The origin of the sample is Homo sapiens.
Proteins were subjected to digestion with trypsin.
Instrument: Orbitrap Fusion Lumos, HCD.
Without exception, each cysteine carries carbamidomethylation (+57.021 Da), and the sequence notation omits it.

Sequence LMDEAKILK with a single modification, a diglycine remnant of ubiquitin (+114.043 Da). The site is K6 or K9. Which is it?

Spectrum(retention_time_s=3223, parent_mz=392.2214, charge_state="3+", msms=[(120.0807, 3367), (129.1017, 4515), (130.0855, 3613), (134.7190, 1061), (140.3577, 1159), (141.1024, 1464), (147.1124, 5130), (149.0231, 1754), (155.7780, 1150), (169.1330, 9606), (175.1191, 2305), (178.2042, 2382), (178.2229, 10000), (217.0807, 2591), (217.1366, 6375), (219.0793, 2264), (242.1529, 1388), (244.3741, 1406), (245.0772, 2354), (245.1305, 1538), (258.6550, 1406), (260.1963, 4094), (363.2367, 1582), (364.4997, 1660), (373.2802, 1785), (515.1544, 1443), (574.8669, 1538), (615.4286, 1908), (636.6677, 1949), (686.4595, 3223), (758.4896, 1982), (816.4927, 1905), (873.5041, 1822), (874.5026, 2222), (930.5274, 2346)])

Site = K6; peptide = LMDEAK[GG]ILK. The evidence from y1 at 147.1124, y2 at 260.1963 and y3 at 373.2802 fits K6 and not K9.

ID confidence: high
Peaks accounted for: a2 (217.1366) | y1 (147.1124) | y1-H2O (129.1017) | y2 (260.1963) | y1-NH3 (130.0855) | y5 (686.4595) | y7 (930.5274) | y4 (615.4286) | y3 (373.2802) | b2 (245.1305)